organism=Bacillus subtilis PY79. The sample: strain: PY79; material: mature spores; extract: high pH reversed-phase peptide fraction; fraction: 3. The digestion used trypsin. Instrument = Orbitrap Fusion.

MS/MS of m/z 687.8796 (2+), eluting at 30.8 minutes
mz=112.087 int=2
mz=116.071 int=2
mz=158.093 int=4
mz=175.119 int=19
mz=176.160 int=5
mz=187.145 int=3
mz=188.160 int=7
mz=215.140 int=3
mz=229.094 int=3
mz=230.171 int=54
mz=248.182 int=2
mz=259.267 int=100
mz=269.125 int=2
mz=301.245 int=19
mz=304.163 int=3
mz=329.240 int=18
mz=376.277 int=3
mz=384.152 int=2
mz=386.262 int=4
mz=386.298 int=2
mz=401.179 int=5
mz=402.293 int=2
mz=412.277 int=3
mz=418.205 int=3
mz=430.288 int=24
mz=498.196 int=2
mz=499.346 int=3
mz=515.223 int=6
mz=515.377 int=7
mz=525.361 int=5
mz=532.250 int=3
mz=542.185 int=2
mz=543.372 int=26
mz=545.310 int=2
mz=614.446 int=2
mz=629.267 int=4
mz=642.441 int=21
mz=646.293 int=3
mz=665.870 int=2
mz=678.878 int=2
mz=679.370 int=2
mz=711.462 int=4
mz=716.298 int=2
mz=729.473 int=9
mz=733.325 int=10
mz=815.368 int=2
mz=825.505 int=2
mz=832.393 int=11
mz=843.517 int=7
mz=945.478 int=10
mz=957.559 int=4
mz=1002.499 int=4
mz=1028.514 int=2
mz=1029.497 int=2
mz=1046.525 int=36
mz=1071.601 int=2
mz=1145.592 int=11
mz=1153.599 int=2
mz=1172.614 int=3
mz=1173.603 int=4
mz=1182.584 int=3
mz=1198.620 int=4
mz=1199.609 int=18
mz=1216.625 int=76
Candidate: (tmt)-VTIVSNNNER (very high, 99%)
Monoisotopic mass: 1373.7466 Da; Precursor error: -1.4 ppm; Share of listed intensity explained: 57%; Species: Bacillus subtilis; Neutral mass: 1373.745 Da; Order not shown by the fragments: none
Peak labels: 112.087 = immonium R-NH3 | 158.093 = y1-NH3 | 175.119 = y1 | 187.145 = internal-TI-CO | 215.140 = internal-TI | 229.094 = internal-NN | 230.171 = tag ion | 301.245 = a1 | 304.163 = y2 | 329.240 = b1 | 401.179 = y3-NH3 | 402.293 = a2 | 412.277 = b2-H2O | 418.205 = y3 | 430.288 = b2 | 515.223 = y4-NH3 | 515.377 = a3 | 525.361 = b3-H2O | 532.250 = y4 | 543.372 = b3 | 614.446 = a4 | 629.267 = y5-NH3 | 642.441 = b4 | 646.293 = y5 | 678.878 = precursor-H2O²⁺ | 679.370 = precursor-NH3²⁺ | 711.462 = b5-H2O | 716.298 = y6-NH3 | 729.473 = b5 | 733.325 = y6 | 815.368 = y7-NH3 | 825.505 = b6-H2O | 832.393 = y7 | 843.517 = b6 | 945.478 = y8 | 957.559 = b7 | 1028.514 = y9-H2O | 1029.497 = y9-NH3 | 1046.525 = y9 | 1071.601 = b8